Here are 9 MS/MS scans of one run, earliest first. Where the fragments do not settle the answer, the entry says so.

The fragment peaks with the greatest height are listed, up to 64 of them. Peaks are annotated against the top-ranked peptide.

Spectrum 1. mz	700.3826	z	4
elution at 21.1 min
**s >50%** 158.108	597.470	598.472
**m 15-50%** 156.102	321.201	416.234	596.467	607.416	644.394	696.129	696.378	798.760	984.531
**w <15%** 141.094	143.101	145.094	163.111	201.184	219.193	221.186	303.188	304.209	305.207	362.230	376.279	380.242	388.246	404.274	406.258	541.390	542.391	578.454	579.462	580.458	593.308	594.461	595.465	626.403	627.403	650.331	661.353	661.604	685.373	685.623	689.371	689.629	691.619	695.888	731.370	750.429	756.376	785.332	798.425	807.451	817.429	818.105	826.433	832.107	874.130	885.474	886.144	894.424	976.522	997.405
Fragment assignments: 304.209 y2++; 406.258 b1; 416.234 b5++; 593.308 b8++; 607.416 y2; 644.394 y8++; 650.331 b9++; 695.888 parent-H2O++++; 696.129 parent-NH3++++; 696.378 parent-NH3++++ M+1; 731.370 b17+++; 750.429 y10++; 756.376 b11++; 798.425 y18+++; 798.760 y18+++ M+1; 807.451 y11++; 984.531 y14++
Candidate: [iTRAQ8plex]-TPGRDPQENPDNVVRPDK[iTRAQ8plex]R
Est. probability: 0.80
Alternative assignments: something else, 0.20
Neutral mass: 2797.501 Da

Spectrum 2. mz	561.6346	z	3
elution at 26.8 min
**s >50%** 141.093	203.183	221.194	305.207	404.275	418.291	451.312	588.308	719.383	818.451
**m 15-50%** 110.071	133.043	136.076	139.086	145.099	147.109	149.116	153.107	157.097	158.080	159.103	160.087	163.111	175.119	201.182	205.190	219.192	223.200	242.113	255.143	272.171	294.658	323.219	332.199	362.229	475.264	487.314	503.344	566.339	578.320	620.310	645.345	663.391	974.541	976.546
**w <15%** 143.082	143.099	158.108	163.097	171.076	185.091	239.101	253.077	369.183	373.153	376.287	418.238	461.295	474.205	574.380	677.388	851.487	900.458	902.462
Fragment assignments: 133.043 immonium C(cam); 305.207 cleaved tag; 332.199 y3++; 418.291 b1; 451.312 y1; 566.339 y2; 578.320 b2; 663.391 y3; 677.388 b3
Candidate: [iTRAQ8plex]-LC[Carbamidomethyl]VNNDPDK[iTRAQ8plex]
Est. probability: 0.75
Alternative assignments: something else, 0.25
Neutral mass: 1681.882 Da

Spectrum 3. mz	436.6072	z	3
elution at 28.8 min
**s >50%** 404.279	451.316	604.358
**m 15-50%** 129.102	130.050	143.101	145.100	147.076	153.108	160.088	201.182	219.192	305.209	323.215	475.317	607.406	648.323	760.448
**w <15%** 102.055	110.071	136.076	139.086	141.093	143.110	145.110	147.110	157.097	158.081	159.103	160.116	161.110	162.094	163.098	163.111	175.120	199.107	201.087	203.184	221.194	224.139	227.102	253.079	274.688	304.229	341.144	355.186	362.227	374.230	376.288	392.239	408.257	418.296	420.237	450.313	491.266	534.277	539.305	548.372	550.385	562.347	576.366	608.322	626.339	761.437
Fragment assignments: 274.688 y2++; 305.209 cleaved tag; 392.239 a1; 420.237 b1; 451.316 y1; 548.372 y2; 576.366 a3; 604.358 b3; 760.448 b5
Candidate: [iTRAQ8plex]-DALGVPK[iTRAQ8plex]
Est. probability: 0.30
Alternative assignments: something else, 0.70
Neutral mass: 1306.800 Da

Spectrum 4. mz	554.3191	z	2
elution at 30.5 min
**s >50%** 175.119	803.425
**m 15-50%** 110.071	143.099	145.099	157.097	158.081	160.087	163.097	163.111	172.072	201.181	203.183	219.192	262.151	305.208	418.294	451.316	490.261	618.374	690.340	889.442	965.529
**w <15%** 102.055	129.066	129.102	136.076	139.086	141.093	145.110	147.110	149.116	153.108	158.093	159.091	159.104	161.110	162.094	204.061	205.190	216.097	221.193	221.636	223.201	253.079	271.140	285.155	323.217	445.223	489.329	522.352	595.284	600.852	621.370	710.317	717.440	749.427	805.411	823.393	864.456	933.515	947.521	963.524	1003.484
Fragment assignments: 102.055 immonium E; 158.093 y1-NH3; 175.119 y1; 418.294 b1; 489.329 b2; 490.261 y4; 618.374 b3; 690.340 y6; 717.440 b4; 933.515 b6
Candidate: [iTRAQ8plex]-IAEVTDR
Est. probability: 0.30
Alternative assignments: something else, 0.70
Neutral mass: 1106.624 Da

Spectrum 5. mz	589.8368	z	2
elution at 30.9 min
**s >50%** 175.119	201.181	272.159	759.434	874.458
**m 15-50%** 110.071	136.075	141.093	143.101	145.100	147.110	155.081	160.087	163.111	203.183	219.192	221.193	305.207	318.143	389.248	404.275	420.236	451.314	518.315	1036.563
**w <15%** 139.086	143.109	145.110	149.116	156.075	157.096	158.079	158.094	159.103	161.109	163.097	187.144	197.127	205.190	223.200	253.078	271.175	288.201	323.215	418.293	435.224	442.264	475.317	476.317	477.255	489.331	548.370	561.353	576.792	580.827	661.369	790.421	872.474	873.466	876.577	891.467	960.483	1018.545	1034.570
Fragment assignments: 158.094 y1-NH3; 175.119 y1; 271.175 y2-NH3; 288.201 y2; 389.248 y3; 420.236 b1; 477.255 b2; 580.827 parent-H2O++; 661.369 b4; 759.434 y7; 790.421 b5; 873.466 b6-H2O; 891.467 b6
Candidate: [iTRAQ8plex]-DGIAETLR
Est. probability: 0.80
Alternative assignments: something else, 0.20
Neutral mass: 1177.659 Da

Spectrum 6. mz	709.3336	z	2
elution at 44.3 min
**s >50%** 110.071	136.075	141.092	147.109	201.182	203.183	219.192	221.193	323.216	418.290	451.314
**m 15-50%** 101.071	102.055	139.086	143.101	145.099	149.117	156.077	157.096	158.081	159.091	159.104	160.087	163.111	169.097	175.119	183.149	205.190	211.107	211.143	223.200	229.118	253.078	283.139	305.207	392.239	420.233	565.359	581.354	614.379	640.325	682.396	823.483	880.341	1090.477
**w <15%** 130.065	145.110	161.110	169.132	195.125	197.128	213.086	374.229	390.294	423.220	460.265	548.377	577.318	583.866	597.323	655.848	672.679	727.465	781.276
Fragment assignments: none
Candidate: unknown
Neutral mass: 1416.653 Da

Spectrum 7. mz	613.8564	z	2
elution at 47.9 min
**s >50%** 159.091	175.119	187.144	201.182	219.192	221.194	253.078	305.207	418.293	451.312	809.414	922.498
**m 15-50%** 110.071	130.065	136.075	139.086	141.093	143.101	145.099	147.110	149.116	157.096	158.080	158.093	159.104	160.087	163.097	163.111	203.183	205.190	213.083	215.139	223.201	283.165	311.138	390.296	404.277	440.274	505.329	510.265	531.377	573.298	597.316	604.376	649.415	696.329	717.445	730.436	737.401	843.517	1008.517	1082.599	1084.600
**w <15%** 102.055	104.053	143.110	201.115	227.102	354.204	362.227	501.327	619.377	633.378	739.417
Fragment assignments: 102.055 immonium E; 158.093 y1-NH3; 175.119 y1; 390.296 a1; 418.293 b1; 510.265 y4; 531.377 b2; 696.329 y6; 717.445 b4; 809.414 y7
Candidate: [iTRAQ8plex]-LLGEFTSR
Est. probability: 0.50
Alternative assignments: something else, 0.50
Neutral mass: 1225.698 Da

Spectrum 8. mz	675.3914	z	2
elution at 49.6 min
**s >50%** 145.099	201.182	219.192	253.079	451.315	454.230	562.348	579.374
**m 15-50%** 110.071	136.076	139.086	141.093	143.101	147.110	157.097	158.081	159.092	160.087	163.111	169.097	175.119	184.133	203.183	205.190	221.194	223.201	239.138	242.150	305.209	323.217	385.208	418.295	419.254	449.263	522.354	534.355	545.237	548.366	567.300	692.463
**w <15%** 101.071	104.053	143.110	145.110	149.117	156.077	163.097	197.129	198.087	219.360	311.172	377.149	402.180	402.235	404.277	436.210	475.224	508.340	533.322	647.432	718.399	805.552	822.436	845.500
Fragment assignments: 101.071 immonium Q; 239.138 b2-H2O; 242.150 internal IGA; 305.209 cleaved tag; 385.208 b3; 402.180 internal LQC[Carbamidomethyl]; 451.315 y1; 522.354 y2; 545.237 b4; 562.348 y3-NH3; 579.374 y3; 692.463 y4; 805.552 y5
Candidate: [Acetyl]-TLQC[Carbamidomethyl]LIGAK[iTRAQ8plex]
Est. probability: 0.90
Alternative assignments: none close
Chemical formula: C52[13C]7H104N15[15N]O17S
Precursor mass error: -0.7 ppm
Matched intensity: 30%
Bond coverage: 6 of 8
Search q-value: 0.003
Neutral mass: 1348.768 Da

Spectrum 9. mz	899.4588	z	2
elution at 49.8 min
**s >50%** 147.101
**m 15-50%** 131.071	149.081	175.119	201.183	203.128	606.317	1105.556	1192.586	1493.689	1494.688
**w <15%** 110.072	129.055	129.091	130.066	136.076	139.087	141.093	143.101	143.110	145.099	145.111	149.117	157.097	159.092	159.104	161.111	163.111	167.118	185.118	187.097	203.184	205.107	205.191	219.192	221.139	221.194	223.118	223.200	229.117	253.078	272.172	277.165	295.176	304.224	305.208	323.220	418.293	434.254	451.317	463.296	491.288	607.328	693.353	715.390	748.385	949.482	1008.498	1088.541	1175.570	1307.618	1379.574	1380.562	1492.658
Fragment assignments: 136.076 immonium Y; 159.092 immonium W; 175.119 y1; 463.296 a1; 491.288 b1; 606.317 b2; 693.353 b3; 748.385 y6; 1008.498 y8; 1105.556 y9; 1175.570 y10-NH3; 1192.586 y10; 1307.618 y11
Candidate: [iTRAQ8plex]-WDSPPYPTMMIR
Est. probability: 0.80
Alternative assignments: something else, 0.20
Neutral mass: 1796.903 Da

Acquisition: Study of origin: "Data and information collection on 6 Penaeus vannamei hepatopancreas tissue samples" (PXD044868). The sample is from Penaeus vannamei. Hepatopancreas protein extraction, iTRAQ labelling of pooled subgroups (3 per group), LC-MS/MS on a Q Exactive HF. Sample conditions: material: hepatopancreas; treatment: white spot syndrome virus infection; time: 12 h post infection. Proteins were digested with trypsin. The peptides were measured on Q Exactive HF.